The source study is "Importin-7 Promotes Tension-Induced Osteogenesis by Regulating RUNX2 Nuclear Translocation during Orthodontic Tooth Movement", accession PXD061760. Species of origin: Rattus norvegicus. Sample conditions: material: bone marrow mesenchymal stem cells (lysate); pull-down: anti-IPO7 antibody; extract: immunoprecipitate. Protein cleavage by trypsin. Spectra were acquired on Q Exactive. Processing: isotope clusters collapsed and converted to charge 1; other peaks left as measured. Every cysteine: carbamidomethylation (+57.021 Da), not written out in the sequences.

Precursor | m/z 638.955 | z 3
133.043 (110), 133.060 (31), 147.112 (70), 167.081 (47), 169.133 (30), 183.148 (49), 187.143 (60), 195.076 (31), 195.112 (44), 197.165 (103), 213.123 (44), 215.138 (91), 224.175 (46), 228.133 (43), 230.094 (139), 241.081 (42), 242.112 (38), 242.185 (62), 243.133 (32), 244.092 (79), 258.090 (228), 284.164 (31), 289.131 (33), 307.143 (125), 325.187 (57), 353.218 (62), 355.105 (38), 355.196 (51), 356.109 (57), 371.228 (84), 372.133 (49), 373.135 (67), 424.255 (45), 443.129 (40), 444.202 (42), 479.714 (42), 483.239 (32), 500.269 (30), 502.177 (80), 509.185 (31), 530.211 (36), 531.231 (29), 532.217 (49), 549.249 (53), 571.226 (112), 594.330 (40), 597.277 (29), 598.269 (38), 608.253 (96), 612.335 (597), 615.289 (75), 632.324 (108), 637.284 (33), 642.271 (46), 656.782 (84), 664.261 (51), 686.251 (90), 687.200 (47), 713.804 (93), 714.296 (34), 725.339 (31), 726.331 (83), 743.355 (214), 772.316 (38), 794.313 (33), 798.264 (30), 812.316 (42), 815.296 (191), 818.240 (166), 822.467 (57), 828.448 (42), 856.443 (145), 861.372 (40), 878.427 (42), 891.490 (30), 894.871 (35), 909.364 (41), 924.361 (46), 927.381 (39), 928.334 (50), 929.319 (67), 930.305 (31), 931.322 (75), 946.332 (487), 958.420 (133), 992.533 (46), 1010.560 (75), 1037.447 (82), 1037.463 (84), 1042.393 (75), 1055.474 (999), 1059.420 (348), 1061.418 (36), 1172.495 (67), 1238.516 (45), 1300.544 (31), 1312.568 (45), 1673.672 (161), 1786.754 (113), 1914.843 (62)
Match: KLEEDQIIMEDQNCK with a sodium ion in place of a proton (+21.982 Da) (unlocalised) [0.90]
Protein's organism: Rattus norvegicus
Observed mass: 1913.843 Da
Ion assignments: 946.332 [y7], 1059.420 [y8], 743.355 [b6], 815.296 [y6], 1673.672 [y13], 856.443 [b7], 307.143 [y2], 1786.754 [y14], 133.043 [Imm-C(cam)], 686.251 [y5], 371.228 [b3], 726.331 [b6-17], 502.177 [internal EEDQ], 1042.393 [y8-17], 615.289 [b5], 147.112 [y1], 373.135 [internal EDQ], 1172.495 [y9], 242.185 [b2], 1914.843 [precursor], 353.218 [b3-18], 549.249 [y4], 532.217 [y4-17], 224.175 [b2-18], 642.271 [y10-17^2], 828.448 [a7], 598.269 [b5-17], 530.211 [y8^2], 289.131 [y2-18], 483.239 [b4-17], 1300.544 [y10], 725.339 [b6-18], 798.264 [y6-17], 500.269 [b4], 531.231 [y4-18]